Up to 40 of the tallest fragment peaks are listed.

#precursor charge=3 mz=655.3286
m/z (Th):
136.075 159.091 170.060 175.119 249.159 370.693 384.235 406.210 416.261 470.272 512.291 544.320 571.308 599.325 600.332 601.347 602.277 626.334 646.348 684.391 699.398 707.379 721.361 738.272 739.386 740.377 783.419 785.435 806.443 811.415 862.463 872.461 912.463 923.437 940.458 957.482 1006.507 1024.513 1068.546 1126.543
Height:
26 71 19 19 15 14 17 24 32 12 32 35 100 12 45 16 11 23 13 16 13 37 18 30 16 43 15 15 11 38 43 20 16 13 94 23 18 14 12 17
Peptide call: RNLQNNAEW(diox)VYQGAIR
Confidence in the match: 90%
Modified residues: dioxidation on W9; Elemental formula: C84H130N28O27; Bonds covered: 11 of 15; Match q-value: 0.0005; From protein: Apolipoprotein B-100 (APOB, P04114); Neutral mass: 1962.964 Da
Fragment assignments: {"175.12": "y1", "416.26": "y4", "544.32": "y5", "707.38": "y6", "806.44": "y7", "1024.51": "y8", "384.24": "b3", "512.29": "b4", "626.33": "b5", "740.38": "b6", "370.69": "b6 2+", "811.42": "b7", "406.21": "b7 2+", "940.46": "b8", "923.44": "b8-NH3", "783.42": "a7", "912.46": "a8", "136.08": "imm Y", "159.09": "imm W"}

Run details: This one is from Homo sapiens. Sample conditions: material: depleted plasma; time: baseline; treatment: none (pre-treatment); clinical group: axial spondyloarthritis, responder. Digested with trypsin. MS/MS acquired on Q Exactive HF.